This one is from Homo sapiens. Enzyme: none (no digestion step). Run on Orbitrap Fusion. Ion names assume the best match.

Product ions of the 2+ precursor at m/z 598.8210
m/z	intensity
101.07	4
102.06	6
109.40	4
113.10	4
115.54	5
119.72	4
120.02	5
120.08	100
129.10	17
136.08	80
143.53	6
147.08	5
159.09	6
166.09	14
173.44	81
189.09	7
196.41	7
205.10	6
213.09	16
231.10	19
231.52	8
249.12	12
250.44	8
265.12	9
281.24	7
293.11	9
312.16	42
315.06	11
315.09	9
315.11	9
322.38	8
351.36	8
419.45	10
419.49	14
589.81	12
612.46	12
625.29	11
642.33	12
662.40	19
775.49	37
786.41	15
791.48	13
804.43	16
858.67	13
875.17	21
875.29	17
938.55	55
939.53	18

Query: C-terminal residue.
Phenylalanine, F.

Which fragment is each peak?
166.09 -> y1 +F; 662.40 -> y5; 775.49 -> y6 +L; 938.55 -> y7 +Y; 804.43 -> b6; 786.41 -> b6-H2O; 102.06 -> a1; 231.10 -> a2; 589.81 -> precursor-H2O++; 265.12 -> internal EY-CO; 293.11 -> internal EY; 101.07 -> imm(Q); 120.08 -> imm(F); 136.08 -> imm(Y)

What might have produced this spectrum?
EEYLLRQVF 99%

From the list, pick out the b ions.
b6.

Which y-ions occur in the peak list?
y1, y5, y6 and y7.

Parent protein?
Probable RNA/DNA demethylase ALKBH6 (ALKBH6, Q3KRA9), residues 35 to 43.